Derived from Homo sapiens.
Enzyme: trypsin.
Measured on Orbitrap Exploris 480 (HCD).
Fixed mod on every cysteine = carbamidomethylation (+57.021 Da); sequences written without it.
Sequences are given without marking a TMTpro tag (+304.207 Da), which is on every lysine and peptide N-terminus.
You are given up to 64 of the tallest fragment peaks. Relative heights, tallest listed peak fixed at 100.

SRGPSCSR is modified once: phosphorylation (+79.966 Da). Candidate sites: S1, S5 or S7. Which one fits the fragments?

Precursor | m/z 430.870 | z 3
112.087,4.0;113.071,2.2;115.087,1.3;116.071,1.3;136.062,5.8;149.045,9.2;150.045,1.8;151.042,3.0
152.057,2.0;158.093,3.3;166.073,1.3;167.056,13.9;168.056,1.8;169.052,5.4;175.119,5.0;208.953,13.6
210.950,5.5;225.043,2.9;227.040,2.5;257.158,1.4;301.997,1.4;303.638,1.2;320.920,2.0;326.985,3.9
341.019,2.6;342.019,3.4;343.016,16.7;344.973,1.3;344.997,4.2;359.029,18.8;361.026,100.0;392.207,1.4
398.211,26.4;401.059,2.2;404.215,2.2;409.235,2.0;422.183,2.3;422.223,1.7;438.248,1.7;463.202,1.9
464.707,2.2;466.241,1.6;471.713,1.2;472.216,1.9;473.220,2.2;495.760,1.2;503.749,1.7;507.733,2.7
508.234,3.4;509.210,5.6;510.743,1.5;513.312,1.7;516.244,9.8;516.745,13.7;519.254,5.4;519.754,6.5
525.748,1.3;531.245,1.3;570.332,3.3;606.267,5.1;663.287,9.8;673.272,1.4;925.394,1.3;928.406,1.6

S1 bears the modification, and the peptide is S(ph)RGPSCSR. y4 at 509.210, y5 at 606.267 and y6 at 663.287: consistent with S1, not with S5. What is seen for y4 at 509.210, y5 at 606.267 and y6 at 663.287 fits S1 and does not fit S7.

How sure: 0.99
Annotated peaks:
y1 175.119
y3 422.183
y4 509.210
y5 606.267
y5(2+) 303.638
y6 663.287
b1 472.216
y1-NH3 158.093
b6-H3PO4(2+) 466.241
p-H3PO4(3+) 398.211
R-NH3 immonium 112.087